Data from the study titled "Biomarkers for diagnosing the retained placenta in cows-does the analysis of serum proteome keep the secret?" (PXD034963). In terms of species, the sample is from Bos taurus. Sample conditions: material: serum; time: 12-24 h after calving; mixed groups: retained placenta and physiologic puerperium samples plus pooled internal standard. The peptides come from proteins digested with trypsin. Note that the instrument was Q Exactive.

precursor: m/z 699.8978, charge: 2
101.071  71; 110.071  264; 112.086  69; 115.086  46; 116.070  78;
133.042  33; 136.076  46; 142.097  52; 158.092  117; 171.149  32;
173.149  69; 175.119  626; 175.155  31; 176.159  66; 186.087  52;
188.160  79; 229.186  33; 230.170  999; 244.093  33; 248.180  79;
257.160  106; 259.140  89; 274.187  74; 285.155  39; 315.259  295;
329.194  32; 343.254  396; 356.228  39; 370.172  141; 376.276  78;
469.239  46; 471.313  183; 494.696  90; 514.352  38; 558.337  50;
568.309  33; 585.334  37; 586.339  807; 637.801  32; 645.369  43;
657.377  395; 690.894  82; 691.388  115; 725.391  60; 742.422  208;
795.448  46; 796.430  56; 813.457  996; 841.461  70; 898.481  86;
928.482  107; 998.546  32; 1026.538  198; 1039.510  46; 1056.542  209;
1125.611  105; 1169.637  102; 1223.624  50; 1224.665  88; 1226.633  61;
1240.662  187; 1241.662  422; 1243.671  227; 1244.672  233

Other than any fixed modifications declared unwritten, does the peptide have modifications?
Yes. Modification entry: a TMT 6/10/11-plex tag on the N-terminus.

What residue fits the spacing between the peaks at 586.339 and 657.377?
With a residue mass of 71.037, alanine (A) matches the gap of 71.038.

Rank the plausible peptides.
(+229.16)-LQDAPSGQVVR [99%]

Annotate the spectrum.
175.12 -> y1, 274.19 -> y2, 558.34 -> y5, 645.37 -> y6, 742.42 -> y7, 813.46 -> y8, 928.48 -> y9, 1056.54 -> y10, 343.25 -> b1, 471.31 -> b2, 586.34 -> b3, 657.38 -> b4, 841.46 -> b6, 898.48 -> b7, 1026.54 -> b8, 1125.61 -> b9, 158.09 -> y1-NH3, 257.16 -> y2-NH3, 356.23 -> y3-NH3, 725.39 -> y7-NH3, 795.45 -> y8-H2O, 796.43 -> y8-NH3, 1039.51 -> y10-NH3, 315.26 -> a1, 998.55 -> a8, 690.89 -> precursor-H2O++, 691.39 -> precursor-NH3++, 186.09 -> GQ internal, 244.09 -> QD internal, 285.16 -> GQV internal, 370.17 -> PSGQ internal, 469.24 -> PSGQV internal, 568.31 -> PSGQVV internal, 101.07 -> Imm-Q, 112.09 -> Imm-R-NH3, 230.17 -> tag ion

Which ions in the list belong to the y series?
y1, y2, y5, y6, y7, y8, y9 and y10.

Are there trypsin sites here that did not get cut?
No site was missed.

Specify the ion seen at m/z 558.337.
The ion at m/z 558.337 is y5, corresponding to the last 5 residues (GQVVR), charge 1+.

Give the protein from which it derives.
Complement C4 (C4, P01030), residues 43 to 53; the same sequence is also encoded elsewhere (other genes: 1).